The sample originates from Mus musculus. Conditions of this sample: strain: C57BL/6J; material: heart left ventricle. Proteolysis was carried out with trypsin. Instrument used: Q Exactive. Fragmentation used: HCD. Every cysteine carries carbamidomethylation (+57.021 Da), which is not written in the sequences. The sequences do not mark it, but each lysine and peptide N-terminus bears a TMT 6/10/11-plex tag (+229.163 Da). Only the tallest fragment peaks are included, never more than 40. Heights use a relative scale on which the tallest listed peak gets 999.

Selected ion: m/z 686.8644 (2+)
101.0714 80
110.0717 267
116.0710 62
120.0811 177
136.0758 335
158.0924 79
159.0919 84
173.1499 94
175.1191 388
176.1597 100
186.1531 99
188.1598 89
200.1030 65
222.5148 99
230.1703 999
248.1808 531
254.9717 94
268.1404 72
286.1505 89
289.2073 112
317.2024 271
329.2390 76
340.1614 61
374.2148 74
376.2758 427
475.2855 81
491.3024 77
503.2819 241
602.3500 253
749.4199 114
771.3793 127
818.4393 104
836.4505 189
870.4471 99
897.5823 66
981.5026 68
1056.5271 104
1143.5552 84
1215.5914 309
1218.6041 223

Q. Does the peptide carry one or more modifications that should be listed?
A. No, nothing to report.

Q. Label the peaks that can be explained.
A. 175.1191 -> y1+ +R; 374.2148 -> y3+ +AQ; 771.3793 -> y6+ +FSY; 870.4471 -> y7+ +V; 1056.5271 -> y8+ +W; 317.2024 -> b1+ +S; 503.2819 -> b2+ +W; 602.3500 -> b3+ +V; 749.4199 -> b4+ +F; 836.4505 -> b5+ +S; 158.0924 -> y1-NH3+; 286.1505 -> y2-NH3+; 818.4393 -> b5-H2O+; 981.5026 -> b6-H2O+; 289.2073 -> a1+; 475.2855 -> a2+; 200.1030 -> internal-AQ; 101.0714 -> imm. Q; 120.0811 -> imm. F; 136.0758 -> imm. Y; 159.0919 -> imm. W; 230.1703 -> tag ion

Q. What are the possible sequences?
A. SWVFSYAQR (confidence 99%)

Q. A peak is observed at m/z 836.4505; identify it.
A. At m/z 836.4505 the ion is b5+, which denotes the first 5 residues (SWVFS), charge 1+.

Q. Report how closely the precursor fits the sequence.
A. The theoretical m/z is 686.8642, which gives an error of +0.3 ppm.